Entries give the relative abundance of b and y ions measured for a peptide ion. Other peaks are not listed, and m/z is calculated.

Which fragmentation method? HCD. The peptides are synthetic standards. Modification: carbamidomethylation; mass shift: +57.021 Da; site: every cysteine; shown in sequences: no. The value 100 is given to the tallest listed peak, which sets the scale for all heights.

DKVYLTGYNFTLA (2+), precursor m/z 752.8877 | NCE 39
mz[203.139]=100 y2
mz[244.129]=55 b2
mz[304.187]=9 y3
mz[343.198]=56 b3
mz[506.261]=31 b4
mz[619.345]=28 b5
mz[720.393]=16 b6
mz[777.414]=17 b7
mz[940.477]=15 b8
mz[1054.520]=24 b9
mz[1201.589]=3 b10

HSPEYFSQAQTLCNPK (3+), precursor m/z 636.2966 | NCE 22
mz[225.098]=12 b2
mz[244.166]=19 y2
mz[358.208]=17 y3
mz[366.689]=4 y6^2
mz[381.166]=32 b6^2
mz[424.682]=39 b7^2
mz[430.718]=11 y7^2
mz[451.194]=9 b4
mz[466.237]=11 y8^2
mz[488.712]=21 b8^2
mz[518.239]=43 y4
mz[524.230]=77 b9^2
mz[530.266]=11 y9^2
mz[573.782]=12 y10^2
mz[588.259]=11 b10^2
mz[614.257]=55 b5
mz[631.323]=44 y5
mz[638.783]=43 b11^2
mz[732.371]=100 y6
mz[761.325]=59 b6
mz[775.341]=4 b13^2
mz[841.896]=9 y14^2
mz[848.357]=20 b7
mz[860.429]=79 y7
mz[931.467]=63 y8
mz[976.416]=41 b8
mz[1047.453]=25 b9
mz[1059.525]=7 y9
mz[1146.557]=3 y10
mz[1175.512]=8 b10

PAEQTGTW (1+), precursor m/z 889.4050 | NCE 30
mz[169.097]=44 b2
mz[205.097]=10 y1
mz[298.140]=87 b3
mz[306.145]=9 y2
mz[426.198]=100 b4
mz[464.214]=5 y4
mz[527.246]=36 b5
mz[584.267]=18 b6
mz[592.273]=12 y5
mz[685.315]=29 b7
mz[721.315]=6 y6

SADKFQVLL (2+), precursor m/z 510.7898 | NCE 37
mz[132.102]=55 y1
mz[159.076]=30 b2
mz[245.186]=46 y2
mz[274.103]=12 b3
mz[339.166]=9 b6^2
mz[402.198]=25 b4
mz[549.267]=35 b5
mz[677.325]=100 b6
mz[776.394]=55 b7
mz[889.478]=3 b8

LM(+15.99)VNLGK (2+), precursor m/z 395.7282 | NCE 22
mz[147.113]=5 y1
mz[204.134]=11 y2
mz[261.127]=28 b2
mz[317.218]=6 y3
mz[339.186]=6 y6^2
mz[360.195]=4 b3
mz[431.261]=16 y4
mz[474.238]=5 b4
mz[530.330]=100 y5
mz[587.322]=3 b5
mz[644.344]=2 b6
mz[677.365]=58 y6

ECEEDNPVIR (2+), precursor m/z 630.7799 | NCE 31
mz[175.119]=35 y1
mz[288.203]=29 y2
mz[290.081]=26 b2
mz[387.271]=8 y3
mz[419.123]=5 b3
mz[484.324]=100 y4
mz[566.259]=4 y9^2
mz[598.367]=62 y5
mz[713.394]=65 y6
mz[842.437]=66 y7
mz[971.479]=90 y8

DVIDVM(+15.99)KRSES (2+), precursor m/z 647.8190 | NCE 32
mz[215.103]=95 b2
mz[328.187]=20 b3
mz[426.716]=23 y7^2
mz[443.214]=33 b4
mz[478.226]=24 y4
mz[484.229]=55 y8^2
mz[540.771]=82 y9^2
mz[595.298]=24 b10^2
mz[606.321]=33 y5
mz[753.356]=43 y6
mz[852.424]=37 y7
mz[967.451]=100 y8
mz[1080.535]=44 y9

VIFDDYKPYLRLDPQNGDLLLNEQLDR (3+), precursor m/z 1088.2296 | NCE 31
mz[175.119]=22 y1
mz[213.160]=27 b2
mz[360.228]=5 b3
mz[475.255]=2 b4
mz[531.289]=5 y4
mz[590.282]=15 b5
mz[660.331]=2 y5
mz[753.345]=7 b6
mz[774.374]=10 y6
mz[812.918]=12 y14^2
mz[819.930]=51 b13^2
mz[881.440]=5 b7
mz[887.458]=12 y7
mz[1000.542]=10 y8
mz[1005.024]=5 y17^2
mz[1061.566]=2 y18^2
mz[1075.531]=7 b18^2
mz[1113.626]=20 y9
mz[1143.098]=2 y19^2
mz[1191.624]=100 y20^2
mz[1255.672]=22 y21^2
mz[1285.675]=5 y11
mz[1337.203]=12 y22^2
mz[1394.717]=7 y23^2
mz[1399.718]=5 y12
mz[1452.230]=7 y24^2
mz[1525.765]=12 y25^2
mz[1624.829]=32 y14
mz[1638.853]=5 b13

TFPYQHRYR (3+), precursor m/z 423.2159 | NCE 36
mz[175.119]=19 y1
mz[249.123]=7 b2
mz[316.175]=6 y4^2
mz[338.182]=11 y2
mz[380.204]=11 y5^2
mz[461.736]=42 y6^2
mz[494.283]=3 y3
mz[510.262]=100 y7^2
mz[583.796]=2 y8^2
mz[631.342]=6 y4
mz[759.401]=3 y5
mz[922.464]=3 y6

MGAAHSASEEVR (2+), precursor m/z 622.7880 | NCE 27
mz[175.119]=9 y1
mz[189.069]=8 b2
mz[260.106]=29 b3
mz[274.187]=38 y2
mz[331.143]=10 b4
mz[403.230]=6 y3
mz[457.720]=71 y8^2
mz[468.202]=39 b5
mz[486.198]=2 b10^2
mz[493.239]=30 y9^2
mz[528.757]=19 y10^2
mz[532.273]=4 y4
mz[555.234]=17 b6
mz[557.268]=33 y11^2
mz[619.305]=18 y5
mz[626.271]=9 b7
mz[690.342]=35 y6
mz[713.304]=2 b8
mz[777.374]=100 y7
mz[842.346]=4 b9
mz[914.433]=45 y8
mz[971.389]=22 b10
mz[985.470]=9 y9
mz[1056.507]=2 y10
mz[1070.457]=5 b11
mz[1113.528]=5 y11

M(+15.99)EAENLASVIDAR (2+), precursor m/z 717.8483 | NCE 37
mz[175.119]=16 y1
mz[246.156]=100 y2
mz[277.085]=38 b2
mz[348.122]=30 b3
mz[361.183]=10 y3
mz[474.267]=8 y4
mz[477.165]=5 b4
mz[573.336]=8 y5
mz[591.208]=2 b5
mz[660.367]=30 y6
mz[704.292]=2 b6
mz[731.405]=52 y7
mz[844.489]=20 y8
mz[958.532]=25 y9
mz[1087.574]=20 y10
mz[1158.611]=20 y11
mz[1287.654]=3 y12

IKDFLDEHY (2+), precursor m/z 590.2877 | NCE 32
mz[182.081]=8 y1
mz[242.186]=12 b2
mz[319.140]=39 y2
mz[357.213]=11 b3
mz[448.183]=19 y3
mz[499.751]=5 b8^2
mz[504.282]=2 b4
mz[533.746]=44 y8^2
mz[563.210]=18 y4
mz[676.294]=15 y5
mz[732.393]=3 b6
mz[823.362]=27 y6
mz[861.435]=4 b7
mz[938.389]=100 y7
mz[1066.484]=13 y8

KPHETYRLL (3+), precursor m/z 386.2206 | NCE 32
mz[132.102]=6 y1
mz[226.155]=12 b2
mz[245.186]=4 y2
mz[246.632]=1 b4^2
mz[363.214]=9 b3
mz[401.287]=17 y3
mz[456.738]=2 b7^2
mz[466.253]=84 y7^2
mz[492.257]=1 b4
mz[514.780]=21 y8^2
mz[564.350]=43 y4
mz[665.398]=71 y5
mz[794.441]=100 y6
mz[931.500]=19 y7